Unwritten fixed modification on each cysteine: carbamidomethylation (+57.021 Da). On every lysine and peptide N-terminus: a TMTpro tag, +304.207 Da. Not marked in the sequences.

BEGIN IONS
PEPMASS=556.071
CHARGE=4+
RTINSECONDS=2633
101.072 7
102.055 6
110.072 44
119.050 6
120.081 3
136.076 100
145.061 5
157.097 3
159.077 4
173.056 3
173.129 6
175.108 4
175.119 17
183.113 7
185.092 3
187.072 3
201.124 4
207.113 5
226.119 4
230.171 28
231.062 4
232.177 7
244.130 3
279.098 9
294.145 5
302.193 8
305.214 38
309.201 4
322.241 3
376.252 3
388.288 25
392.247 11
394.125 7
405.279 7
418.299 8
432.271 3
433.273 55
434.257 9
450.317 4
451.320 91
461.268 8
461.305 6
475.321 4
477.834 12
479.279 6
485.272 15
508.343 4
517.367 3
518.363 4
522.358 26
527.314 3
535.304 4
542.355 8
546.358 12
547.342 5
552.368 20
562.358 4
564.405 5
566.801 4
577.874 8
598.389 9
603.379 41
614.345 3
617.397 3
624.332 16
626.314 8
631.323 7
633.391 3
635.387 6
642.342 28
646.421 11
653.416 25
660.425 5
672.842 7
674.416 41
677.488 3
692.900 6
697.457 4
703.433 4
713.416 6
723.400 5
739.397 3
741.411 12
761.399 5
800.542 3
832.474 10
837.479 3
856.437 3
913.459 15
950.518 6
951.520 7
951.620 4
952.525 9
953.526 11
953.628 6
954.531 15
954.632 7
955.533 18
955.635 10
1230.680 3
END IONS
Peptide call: QIGAYDDAEKAK [99%]
PTMs: only the fixed ones; Share of listed intensity explained: 44%; Cleavages seen: 11 of 11; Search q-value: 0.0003
Peak assignments:
- Q immonium, 101.072
- E immonium, 102.055
- Y immonium, 136.076
- intact tag, 305.214
- YDD internal, 394.125
- a1, 405.279
- b1, 433.273
- y1, 451.320
- y3^2, 477.834
- a2, 518.363
- y2, 522.358
- y4^2, 542.355
- b2, 546.358
- y5^2, 577.874
- b3, 603.379
- AEK internal, 633.391
- y6^2, 635.387
- a4, 646.421
- b4, 674.416
- y7^2, 692.900
- b5, 837.479

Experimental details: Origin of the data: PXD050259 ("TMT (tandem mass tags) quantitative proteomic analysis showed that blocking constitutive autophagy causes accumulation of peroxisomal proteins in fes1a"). The sample was taken from Arabidopsis thaliana. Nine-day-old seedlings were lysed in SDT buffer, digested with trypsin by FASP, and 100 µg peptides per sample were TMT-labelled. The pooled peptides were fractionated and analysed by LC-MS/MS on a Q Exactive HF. Sample details: material: seedlings; medium: MS solid medium. Enzymatic digestion was performed using trypsin. Spectra were acquired by HCD fragmentation; the instrument was Q Exactive HF.